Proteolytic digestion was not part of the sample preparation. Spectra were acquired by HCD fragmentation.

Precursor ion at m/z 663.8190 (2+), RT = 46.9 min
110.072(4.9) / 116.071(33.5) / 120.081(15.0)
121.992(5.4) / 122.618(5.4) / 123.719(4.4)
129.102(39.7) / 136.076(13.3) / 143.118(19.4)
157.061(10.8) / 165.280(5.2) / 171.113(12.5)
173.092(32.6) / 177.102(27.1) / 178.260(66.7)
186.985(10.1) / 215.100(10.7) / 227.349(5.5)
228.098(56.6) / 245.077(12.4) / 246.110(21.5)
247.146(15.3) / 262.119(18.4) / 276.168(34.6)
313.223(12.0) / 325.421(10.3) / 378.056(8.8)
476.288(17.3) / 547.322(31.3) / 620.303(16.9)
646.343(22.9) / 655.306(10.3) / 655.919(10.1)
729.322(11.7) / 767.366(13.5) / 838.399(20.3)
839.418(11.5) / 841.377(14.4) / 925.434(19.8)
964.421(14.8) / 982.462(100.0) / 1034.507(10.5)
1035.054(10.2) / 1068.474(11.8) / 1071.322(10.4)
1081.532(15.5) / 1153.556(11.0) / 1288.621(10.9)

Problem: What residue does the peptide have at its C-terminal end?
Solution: R (arginine).

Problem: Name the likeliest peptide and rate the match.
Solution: SSAVGSAFTQDTR (confident, 99%)

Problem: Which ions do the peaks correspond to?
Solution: 120.081: immonium F | 157.061: b(2)-H2O+ | 228.098: b(3)-H2O+ | 246.110: b(3)+ | 276.168: y(2)+ | 620.303: y(5)+ | 655.306: precursor-NH3++ | 767.366: y(6)+ | 925.434: y(8)+ | 982.462: y(9)+ | 1081.532: y(10)+

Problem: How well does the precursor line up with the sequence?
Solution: That is an error of +1.7 ppm, since the calculated m/z is 663.8179.